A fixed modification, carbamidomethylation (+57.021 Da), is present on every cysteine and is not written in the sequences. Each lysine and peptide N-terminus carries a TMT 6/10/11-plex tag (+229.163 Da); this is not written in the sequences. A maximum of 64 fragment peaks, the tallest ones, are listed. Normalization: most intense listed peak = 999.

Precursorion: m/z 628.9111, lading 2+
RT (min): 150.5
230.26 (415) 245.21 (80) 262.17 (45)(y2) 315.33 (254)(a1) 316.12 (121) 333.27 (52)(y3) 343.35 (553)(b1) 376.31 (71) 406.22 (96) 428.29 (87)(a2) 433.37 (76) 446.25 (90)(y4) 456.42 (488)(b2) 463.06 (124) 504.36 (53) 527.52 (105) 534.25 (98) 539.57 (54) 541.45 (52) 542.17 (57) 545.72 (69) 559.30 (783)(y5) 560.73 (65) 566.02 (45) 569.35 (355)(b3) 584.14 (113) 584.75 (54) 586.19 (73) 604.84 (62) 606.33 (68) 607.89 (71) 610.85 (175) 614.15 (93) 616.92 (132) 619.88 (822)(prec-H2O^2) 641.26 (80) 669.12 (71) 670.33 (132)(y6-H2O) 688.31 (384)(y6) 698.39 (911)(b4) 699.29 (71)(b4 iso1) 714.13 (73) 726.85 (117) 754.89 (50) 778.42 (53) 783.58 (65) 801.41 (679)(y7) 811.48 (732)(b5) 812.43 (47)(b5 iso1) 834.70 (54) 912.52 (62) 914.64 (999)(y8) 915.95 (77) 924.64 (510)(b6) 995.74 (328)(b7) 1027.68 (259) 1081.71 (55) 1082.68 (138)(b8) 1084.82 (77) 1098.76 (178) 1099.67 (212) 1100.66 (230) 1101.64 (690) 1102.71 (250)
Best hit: LLLELLASR 0.99
Modifications: only the fixed ones
Protein: Dynein heavy chain 1 (PAPYR_1981, A0ABQ8UXC6)
Position in protein: 861-869
Species: Paratrimastix pyriformis
Measured neutral mass: 1255.808 Da
Order not shown by the fragments: none

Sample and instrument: Sample from Paratrimastix pyriformis. The sample: material: cells; tmt channels: differential centrifugation subcellular fractions (LOPIT). Cleaved with trypsin. Spectra were acquired by CID fragmentation; the instrument was Orbitrap Fusion. Fragment tolerance: 0.5 m/z.